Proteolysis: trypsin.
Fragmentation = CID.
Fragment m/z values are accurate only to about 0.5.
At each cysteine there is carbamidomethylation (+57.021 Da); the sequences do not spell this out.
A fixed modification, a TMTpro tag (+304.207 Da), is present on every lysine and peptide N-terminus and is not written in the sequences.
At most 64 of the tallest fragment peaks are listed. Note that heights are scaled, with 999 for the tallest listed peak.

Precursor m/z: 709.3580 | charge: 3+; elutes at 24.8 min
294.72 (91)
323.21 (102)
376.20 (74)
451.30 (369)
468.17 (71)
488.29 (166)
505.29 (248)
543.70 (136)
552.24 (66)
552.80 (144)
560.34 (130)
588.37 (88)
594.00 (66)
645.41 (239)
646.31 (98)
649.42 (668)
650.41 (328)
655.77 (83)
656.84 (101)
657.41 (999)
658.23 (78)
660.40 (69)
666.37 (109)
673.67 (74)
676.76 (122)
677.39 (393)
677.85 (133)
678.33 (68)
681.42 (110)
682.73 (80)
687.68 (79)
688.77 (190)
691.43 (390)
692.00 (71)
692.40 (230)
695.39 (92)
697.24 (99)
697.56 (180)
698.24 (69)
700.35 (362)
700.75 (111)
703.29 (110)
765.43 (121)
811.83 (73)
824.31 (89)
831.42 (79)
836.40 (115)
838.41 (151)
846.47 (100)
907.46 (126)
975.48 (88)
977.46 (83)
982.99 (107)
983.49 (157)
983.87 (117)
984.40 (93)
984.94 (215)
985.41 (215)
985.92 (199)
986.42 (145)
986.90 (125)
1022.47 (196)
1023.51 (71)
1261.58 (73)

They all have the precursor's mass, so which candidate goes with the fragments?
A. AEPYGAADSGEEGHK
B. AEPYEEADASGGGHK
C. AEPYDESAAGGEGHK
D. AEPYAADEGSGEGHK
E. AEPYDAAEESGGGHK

Candidate D.

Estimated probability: 99%
Assignments: 294.72: y2^2, 323.21: y3^2, 376.20: b1, 451.30: y1, 488.29: y7^2, 505.29: b2, 552.80: y8^2, 588.37: y2, 645.41: y3, 646.31: y3 M+1, 676.76: b11^2, 681.42: y11^2, 765.43: b4, 811.83: y13^2, 831.42: y5, 836.40: b5, 838.41: b14^2, 907.46: b6, 975.48: y7, 1022.47: b7, 1023.51: b7 M+1